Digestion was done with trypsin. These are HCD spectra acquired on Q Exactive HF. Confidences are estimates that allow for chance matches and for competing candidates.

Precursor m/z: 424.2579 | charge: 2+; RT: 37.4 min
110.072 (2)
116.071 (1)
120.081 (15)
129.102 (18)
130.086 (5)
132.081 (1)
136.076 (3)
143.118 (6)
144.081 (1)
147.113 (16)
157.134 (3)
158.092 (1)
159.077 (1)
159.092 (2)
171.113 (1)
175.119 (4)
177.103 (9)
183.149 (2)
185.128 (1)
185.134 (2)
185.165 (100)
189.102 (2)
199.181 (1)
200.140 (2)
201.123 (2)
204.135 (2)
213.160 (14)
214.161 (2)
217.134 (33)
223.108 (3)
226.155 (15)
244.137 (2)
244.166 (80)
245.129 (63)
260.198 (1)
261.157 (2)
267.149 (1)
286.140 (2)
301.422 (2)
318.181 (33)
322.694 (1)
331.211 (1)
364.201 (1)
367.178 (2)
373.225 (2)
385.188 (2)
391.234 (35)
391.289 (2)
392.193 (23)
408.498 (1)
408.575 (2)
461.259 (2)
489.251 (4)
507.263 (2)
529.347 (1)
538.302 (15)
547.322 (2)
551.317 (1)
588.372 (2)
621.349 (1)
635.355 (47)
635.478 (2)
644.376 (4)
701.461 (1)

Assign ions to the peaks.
{"immonium F": 120.08, "y1-H2O": 129.10, "y1-NH3": 130.09, "y1": 147.11, "a2": 185.17, "b2": 213.16, "PF-CO internal": 217.13, "y2-H2O": 226.16, "y2": 244.17, "PF internal": 245.13, "y5++": 318.18, "y3-H2O": 373.23, "y3": 391.23, "PFFP internal": 489.25, "y4": 538.30, "y5": 635.36}

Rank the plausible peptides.
VIPFFPK, probability 0.95

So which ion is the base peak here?
The annotation at m/z 185.165 is a2, which stands for the first 2 residues (VI), charge 1+, minus CO.

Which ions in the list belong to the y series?
y1, y2, y3, y4 and y5.

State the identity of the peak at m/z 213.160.
m/z 213.160 corresponds to b2, i.e. the first 2 residues (VI), charge 1+.

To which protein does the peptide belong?
Uncharacterized protein (LOC102148236, A0A9L0RG39), residues 189 to 195.